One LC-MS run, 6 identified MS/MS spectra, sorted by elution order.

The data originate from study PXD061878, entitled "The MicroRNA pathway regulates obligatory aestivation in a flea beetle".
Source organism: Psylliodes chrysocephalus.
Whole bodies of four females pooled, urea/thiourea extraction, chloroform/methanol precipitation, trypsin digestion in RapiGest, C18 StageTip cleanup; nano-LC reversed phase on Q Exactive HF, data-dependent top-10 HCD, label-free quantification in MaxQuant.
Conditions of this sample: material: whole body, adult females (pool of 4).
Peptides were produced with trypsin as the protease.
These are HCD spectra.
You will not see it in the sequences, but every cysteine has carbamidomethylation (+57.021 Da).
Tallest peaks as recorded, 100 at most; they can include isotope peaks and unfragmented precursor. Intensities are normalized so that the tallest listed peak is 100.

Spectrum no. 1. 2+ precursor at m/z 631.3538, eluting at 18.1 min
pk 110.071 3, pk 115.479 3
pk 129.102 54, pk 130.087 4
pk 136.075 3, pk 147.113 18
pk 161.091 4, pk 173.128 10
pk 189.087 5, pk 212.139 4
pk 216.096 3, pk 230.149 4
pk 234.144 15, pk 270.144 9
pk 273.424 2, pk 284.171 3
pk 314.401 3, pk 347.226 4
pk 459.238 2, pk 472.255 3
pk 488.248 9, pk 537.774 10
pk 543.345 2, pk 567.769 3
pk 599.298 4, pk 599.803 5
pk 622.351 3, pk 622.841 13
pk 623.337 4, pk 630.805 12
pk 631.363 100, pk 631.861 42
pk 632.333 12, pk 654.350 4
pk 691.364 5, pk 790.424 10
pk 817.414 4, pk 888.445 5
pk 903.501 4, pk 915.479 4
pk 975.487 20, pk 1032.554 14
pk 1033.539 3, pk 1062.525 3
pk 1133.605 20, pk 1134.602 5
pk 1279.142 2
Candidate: KTEIVNTEISK, near certain
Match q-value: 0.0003
Organism: Psylliodes chrysocephalus
Precursor neutral mass: 1260.693 Da
Residues whose order the peaks leave open: N6-E8
Peak labels:
ion	m/z
y1+	147.113
y2+	234.144
y3+	347.226
y6+	691.364
y7+	790.424
y8+	903.501
y9+	1032.554
y10+	1133.605
b2+	230.149
b8+	915.479
y1-H2O+	129.102
y1-NH3+	130.087
y4-NH3+	459.238
b2-H2O+	212.139
prec-H2O++	622.351
prec-NH3++	622.841
internal NT	216.096
prec-NH3++ M+1	623.337
y10+ M+1	1134.602

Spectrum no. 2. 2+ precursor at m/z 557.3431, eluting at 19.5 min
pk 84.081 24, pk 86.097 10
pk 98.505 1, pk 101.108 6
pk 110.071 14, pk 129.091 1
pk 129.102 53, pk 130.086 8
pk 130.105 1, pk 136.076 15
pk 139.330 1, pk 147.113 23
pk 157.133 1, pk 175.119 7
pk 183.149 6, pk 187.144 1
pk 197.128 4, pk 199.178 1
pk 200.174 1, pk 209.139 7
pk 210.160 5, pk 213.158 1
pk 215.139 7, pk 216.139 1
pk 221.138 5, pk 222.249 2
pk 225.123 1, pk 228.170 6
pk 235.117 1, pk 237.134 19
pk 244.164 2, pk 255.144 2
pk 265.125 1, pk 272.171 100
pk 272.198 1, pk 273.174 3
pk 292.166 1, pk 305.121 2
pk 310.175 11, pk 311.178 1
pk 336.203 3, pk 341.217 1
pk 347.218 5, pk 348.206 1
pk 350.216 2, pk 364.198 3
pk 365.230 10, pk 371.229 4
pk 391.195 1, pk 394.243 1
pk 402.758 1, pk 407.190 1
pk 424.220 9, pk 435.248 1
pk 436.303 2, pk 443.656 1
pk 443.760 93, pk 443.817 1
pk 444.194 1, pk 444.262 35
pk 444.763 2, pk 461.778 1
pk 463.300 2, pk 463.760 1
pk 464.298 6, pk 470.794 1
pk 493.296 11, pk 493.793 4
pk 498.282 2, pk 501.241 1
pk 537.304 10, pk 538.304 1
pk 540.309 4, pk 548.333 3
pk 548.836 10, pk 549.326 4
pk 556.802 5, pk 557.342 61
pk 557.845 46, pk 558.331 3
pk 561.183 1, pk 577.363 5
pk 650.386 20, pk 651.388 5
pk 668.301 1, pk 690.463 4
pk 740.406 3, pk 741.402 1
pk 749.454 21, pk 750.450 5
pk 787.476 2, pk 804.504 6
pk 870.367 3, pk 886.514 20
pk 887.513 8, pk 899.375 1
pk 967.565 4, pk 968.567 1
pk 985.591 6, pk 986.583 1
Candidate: KVHVILNYK, near certain
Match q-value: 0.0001
Organism: Psylliodes chrysocephalus
Precursor neutral mass: 1112.672 Da
Residues whose order the peaks leave open: none
Peak labels:
ion	m/z
y1+	147.113
y2+	310.175
y3+	424.220
y4+	537.304
y5+	650.386
y6+	749.454
y7+	886.514
y7++	443.760
y8+	985.591
y8++	493.296
b2+	228.170
b3+	365.230
b4+	464.298
b6+	690.463
b7+	804.504
b7++	402.758
b8+	967.565
y1-H2O+	129.102
y1-NH3+	130.086
y2-H2O+	292.166
y3-NH3+	407.190
y7-NH3++	435.248
b2-H2O+	210.160
b3-H2O+	347.218
b3-NH3+	348.206
b7-NH3+	787.476
b7-NH3++	394.243
a1+	101.108
a2+	200.174
a4+	436.303
prec-H2O++	548.333
prec-NH3++	548.836
prec++	557.342
internal VH-CO	209.139
internal VI	213.158
internal VH	237.134
internal VHV	336.203
internal ILN	341.217
internal HVI	350.216
internal LNY	391.195
internal HVIL	463.300
Imm-K-NH3	84.081
Imm-L/I	86.097
Imm-H	110.071
Imm-Y	136.076
y1-H2O+ M+1	130.105
y2+ M+1	311.178
y7++ M+1	444.262
y7++ M+2	444.763
y8++ M+1	493.793
y4+ M+1	538.304
prec++ M+1	557.845
y5+ M+1	651.388
y6+ M+1	750.450
y7+ M+1	887.513
b8+ M+1	968.567

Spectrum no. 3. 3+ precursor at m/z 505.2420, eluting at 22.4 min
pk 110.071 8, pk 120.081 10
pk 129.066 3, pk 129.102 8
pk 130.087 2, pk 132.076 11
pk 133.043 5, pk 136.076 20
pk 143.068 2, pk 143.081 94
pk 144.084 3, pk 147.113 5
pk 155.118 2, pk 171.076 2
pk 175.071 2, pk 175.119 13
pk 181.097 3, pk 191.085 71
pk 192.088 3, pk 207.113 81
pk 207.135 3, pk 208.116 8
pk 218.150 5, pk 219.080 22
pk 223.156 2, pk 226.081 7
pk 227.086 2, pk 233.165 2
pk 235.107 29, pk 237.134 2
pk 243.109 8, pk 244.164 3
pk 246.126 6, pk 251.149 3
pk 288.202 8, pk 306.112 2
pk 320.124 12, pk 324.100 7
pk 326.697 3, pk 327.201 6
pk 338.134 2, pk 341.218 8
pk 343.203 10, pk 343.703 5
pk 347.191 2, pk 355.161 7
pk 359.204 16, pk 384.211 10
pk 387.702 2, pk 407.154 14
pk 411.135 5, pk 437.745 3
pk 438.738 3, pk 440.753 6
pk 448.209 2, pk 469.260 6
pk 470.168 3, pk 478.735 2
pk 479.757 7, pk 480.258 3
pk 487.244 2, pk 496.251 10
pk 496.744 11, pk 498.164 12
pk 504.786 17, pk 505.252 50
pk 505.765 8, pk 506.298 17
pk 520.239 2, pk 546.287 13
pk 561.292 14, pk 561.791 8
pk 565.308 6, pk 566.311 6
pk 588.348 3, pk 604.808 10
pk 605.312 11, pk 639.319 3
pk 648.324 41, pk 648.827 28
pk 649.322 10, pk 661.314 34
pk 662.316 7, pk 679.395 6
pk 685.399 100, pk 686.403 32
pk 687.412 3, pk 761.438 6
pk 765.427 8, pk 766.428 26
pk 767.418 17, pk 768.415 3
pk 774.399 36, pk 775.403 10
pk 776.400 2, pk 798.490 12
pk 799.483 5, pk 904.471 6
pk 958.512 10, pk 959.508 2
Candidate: SMSSYCIPTKPSR, near certain
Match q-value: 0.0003
Organism: Psylliodes chrysocephalus
Precursor neutral mass: 1512.704 Da
Residues whose order the peaks leave open: S1-M2, T9-K10, P11-S12
Peak labels:
ion	m/z
y1+	175.119
y3+	359.204
y5+	588.348
y6+	685.399
y6++	343.203
y7+	798.490
y8+	958.512
y8++	479.757
y9++	561.292
y10++	604.808
y11++	648.324
b2+	219.080
b3+	306.112
y11-H2O++	639.319
a2+	191.085
internal SSY-H2O	320.124
internal PTK	327.201
internal SSY	338.134
internal SYC	411.135
internal SSYC	498.164
Imm-C(cam)	133.043
Imm-Y	136.076
a2+ M+1	192.088
y6++ M+1	343.703
y8++ M+1	480.258
y9++ M+1	561.791
y10++ M+1	605.312
y11++ M+1	648.827
y6+ M+1	686.403
y6+ M+2	687.412
y8+ M+1	959.508

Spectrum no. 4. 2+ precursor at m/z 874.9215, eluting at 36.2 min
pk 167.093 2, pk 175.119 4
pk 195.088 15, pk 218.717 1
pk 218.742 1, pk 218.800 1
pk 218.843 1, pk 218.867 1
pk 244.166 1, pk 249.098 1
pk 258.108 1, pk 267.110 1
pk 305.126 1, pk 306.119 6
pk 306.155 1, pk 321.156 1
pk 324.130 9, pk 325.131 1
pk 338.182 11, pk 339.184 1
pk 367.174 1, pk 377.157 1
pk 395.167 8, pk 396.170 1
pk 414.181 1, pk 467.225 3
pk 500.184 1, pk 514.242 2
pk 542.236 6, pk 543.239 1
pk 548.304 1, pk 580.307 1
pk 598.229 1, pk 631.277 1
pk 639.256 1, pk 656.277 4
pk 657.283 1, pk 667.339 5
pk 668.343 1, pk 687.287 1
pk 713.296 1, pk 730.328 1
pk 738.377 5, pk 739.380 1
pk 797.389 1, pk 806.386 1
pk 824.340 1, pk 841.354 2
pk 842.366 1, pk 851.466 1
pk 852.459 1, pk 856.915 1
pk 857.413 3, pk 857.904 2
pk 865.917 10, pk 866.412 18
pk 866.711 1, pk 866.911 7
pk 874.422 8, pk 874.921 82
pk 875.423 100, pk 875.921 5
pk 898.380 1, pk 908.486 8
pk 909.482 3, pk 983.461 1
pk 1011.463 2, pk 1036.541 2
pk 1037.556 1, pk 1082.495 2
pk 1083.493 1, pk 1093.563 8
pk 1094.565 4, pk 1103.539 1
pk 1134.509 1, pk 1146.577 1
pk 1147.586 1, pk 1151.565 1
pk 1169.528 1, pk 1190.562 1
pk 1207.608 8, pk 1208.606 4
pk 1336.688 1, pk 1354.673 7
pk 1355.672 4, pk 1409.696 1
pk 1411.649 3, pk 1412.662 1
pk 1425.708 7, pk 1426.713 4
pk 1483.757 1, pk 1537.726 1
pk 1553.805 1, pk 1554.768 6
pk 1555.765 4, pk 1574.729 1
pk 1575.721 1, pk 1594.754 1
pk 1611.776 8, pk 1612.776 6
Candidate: HGEAFNGQGLASLEYR, near certain
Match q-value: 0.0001
Organism: Psylliodes chrysocephalus
Precursor neutral mass: 1747.828 Da
Residues whose order the peaks leave open: none
Peak labels:
ion	m/z
y1+	175.119
y2+	338.182
y3+	467.225
y4+	580.307
y5+	667.339
y6+	738.377
y7+	851.466
y8+	908.486
y9+	1036.541
y10+	1093.563
y11+	1207.608
y12+	1354.673
y13+	1425.708
y14+	1554.768
y15+	1611.776
y15++	806.386
b2+	195.088
b3+	324.130
b4+	395.167
b5+	542.236
b6+	656.277
b7+	713.296
b8+	841.354
b9+	898.380
b10+	1011.463
b11+	1082.495
b12+	1169.528
b14+	1411.649
b15+	1574.729
y2-NH3+	321.156
y14-NH3+	1537.726
y15-NH3+	1594.754
y15-H2O++	797.389
b3-H2O+	306.119
b4-H2O+	377.157
b6-NH3+	639.256
b8-NH3+	824.340
a2+	167.093
a4+	367.174
a5+	514.242
prec-H2O++	865.917
prec-NH3++	866.412
prec++	874.921
internal GEA	258.108
b3+ M+1	325.131
y2+ M+1	339.184
b4+ M+1	396.170
b5+ M+1	543.239
b6+ M+1	657.283
y5+ M+1	668.343
y6+ M+1	739.380
prec-NH3++ M+1	866.911
prec++ M+1	875.423
prec++ M+2	875.921
y8+ M+1	909.482
b11+ M+1	1083.493
y10+ M+1	1094.565
y11+ M+1	1208.606
y12+ M+1	1355.672
b14+ M+1	1412.662
y13+ M+1	1426.713
y14+ M+1	1555.765
b15+ M+1	1575.721
y15+ M+1	1612.776

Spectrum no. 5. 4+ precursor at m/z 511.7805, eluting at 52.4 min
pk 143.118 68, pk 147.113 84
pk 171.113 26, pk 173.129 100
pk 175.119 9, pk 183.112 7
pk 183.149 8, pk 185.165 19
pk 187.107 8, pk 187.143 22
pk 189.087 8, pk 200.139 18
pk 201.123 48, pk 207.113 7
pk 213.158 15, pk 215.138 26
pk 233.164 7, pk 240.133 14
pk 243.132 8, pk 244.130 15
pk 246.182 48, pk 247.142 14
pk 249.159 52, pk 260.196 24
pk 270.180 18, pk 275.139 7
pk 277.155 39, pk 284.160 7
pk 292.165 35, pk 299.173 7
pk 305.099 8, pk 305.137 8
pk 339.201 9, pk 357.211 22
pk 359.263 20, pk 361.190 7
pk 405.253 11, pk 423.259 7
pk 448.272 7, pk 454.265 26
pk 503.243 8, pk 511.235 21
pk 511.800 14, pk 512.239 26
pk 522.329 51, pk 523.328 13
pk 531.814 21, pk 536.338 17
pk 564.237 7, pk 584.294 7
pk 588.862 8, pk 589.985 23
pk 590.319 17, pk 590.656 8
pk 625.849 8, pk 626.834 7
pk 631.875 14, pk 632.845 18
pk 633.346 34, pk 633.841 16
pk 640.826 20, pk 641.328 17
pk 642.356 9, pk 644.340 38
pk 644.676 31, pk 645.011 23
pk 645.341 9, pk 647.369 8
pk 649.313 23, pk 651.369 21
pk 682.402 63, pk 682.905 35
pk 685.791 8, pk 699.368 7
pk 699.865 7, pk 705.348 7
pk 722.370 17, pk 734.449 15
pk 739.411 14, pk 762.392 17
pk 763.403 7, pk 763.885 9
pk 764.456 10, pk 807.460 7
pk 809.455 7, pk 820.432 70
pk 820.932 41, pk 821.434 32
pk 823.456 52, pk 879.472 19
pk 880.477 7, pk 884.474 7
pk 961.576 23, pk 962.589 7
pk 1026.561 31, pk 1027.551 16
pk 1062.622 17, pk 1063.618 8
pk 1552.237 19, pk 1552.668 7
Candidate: IYKLEDQKFDLEYLVK, near certain
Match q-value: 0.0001
Organism: Psylliodes chrysocephalus
Precursor neutral mass: 2043.093 Da
Residues whose order the peaks leave open: Q7-K8
Peak labels:
ion	m/z
y1+	147.113
y2+	246.182
y3+	359.263
y4+	522.329
y5+	651.369
y6+	764.456
y7+	879.472
y8+	1026.561
y11++	699.368
y12++	763.885
y13++	820.432
y14++	884.474
y14+++	589.985
y15+++	644.340
b2+	277.155
b3+	405.253
b5+	647.369
b6+	762.392
b10++	640.826
b15+++	633.346
y10-H2O++	632.845
a2+	249.159
y4+ M+1	523.328
y14+++ M+1	590.319
y14+++ M+2	590.656
b10++ M+1	641.328
y15+++ M+1	644.676
y15+++ M+2	645.011
y15+++ M+3	645.341
y11++ M+1	699.865
y13++ M+1	820.932
y13++ M+2	821.434
y7+ M+1	880.477

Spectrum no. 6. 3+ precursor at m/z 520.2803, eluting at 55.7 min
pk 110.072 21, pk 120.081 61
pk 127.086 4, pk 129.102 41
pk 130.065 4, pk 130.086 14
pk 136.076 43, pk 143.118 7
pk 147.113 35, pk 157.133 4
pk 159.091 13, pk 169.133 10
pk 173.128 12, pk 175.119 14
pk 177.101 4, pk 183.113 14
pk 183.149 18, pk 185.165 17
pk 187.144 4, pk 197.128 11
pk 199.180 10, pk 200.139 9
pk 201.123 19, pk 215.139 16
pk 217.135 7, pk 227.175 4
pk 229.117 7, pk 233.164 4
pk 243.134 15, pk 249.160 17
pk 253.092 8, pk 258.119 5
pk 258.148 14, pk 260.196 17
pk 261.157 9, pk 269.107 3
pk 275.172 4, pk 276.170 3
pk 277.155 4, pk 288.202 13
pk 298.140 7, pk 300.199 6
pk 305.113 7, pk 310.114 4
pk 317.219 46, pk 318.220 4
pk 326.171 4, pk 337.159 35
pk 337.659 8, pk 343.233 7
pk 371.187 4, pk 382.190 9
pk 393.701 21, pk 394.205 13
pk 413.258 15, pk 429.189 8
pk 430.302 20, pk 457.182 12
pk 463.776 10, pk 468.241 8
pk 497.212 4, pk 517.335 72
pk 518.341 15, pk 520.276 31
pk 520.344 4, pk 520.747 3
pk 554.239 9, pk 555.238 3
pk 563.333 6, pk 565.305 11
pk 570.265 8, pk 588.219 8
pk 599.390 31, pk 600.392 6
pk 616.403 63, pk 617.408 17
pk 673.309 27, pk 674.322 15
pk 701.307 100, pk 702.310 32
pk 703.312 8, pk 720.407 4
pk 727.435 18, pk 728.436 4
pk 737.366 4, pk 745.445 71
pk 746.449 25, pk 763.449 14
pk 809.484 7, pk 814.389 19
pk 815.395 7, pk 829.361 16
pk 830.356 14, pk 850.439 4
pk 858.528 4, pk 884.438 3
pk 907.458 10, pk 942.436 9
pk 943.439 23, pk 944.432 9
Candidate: LMHDGFIEVSLGLK, near certain
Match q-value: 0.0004
Organism: Psylliodes chrysocephalus
Precursor neutral mass: 1557.819 Da
Residues whose order the peaks leave open: L1-H3
Peak labels:
ion	m/z
y1+	147.113
y2+	260.196
y3+	317.219
y4+	430.302
y5+	517.335
y6+	616.403
y7+	745.445
y8+	858.528
b3+	382.190
b4+	497.212
b5+	554.239
b6+	701.307
b7+	814.389
b8+	943.439
y1-H2O+	129.102
y1-NH3+	130.086
y7-H2O+	727.435
a2+	217.135
a6+	673.309
internal SL-CO	173.128
internal SL-H2O	183.113
internal SL	201.123
internal IE-CO	215.139
internal EV	229.117
internal FI-CO	233.164
internal IE	243.134
internal HD	253.092
internal FI	261.157
internal MH	269.107
internal HDG	310.114
internal HDGF	457.182
Imm-H	110.072
Imm-F	120.081
y3+ M+1	318.220
y5+ M+1	518.341
b5+ M+1	555.238
y6+ M+1	617.408
b6+ M+1	702.310
b6+ M+2	703.312
y7-H2O+ M+1	728.436
y7+ M+1	746.449
b7+ M+1	815.395